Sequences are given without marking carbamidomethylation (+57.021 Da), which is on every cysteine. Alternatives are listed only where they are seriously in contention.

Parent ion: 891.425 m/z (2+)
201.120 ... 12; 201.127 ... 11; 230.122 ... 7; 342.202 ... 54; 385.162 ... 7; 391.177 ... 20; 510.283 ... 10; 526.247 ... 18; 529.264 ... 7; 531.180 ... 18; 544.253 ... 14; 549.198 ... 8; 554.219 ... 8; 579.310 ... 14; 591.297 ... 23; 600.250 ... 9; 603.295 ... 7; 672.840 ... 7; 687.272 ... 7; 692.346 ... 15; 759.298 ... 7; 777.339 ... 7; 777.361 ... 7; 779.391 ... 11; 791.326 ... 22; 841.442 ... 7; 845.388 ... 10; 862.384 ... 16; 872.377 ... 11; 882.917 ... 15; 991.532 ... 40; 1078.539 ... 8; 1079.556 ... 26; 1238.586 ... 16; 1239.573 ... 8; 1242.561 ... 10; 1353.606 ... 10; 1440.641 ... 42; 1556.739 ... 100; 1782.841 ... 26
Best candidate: DLLSDCSVISTSLEDK
Reliability: 99%
Molecular formula: C73H124N18O31S; Calculated mass: 1780.8401 Da; Explained intensity: 49%; Protein match: Kinesin-like protein KIF20A (KIF20A, Q29RT6); Species: Bos taurus; Precursor neutral mass: 1780.835 Da
Matched peaks: 201.127 a2, 342.202 b3, 391.177 y3, 526.247 b5-H2O, 544.253 b5, 591.297 y5, 692.346 y6, 777.361 y14(2+), 779.391 y7, 791.326 b7, 872.377 b8-H2O, 882.917 precursor-NH3(2+), 991.532 y9, 1238.586 y11, 1353.606 y12, 1440.641 y13

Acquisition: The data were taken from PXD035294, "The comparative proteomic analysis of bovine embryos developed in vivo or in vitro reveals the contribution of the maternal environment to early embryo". Taxonomy: Bos taurus. The digestion used trypsin. The data come from timsTOF.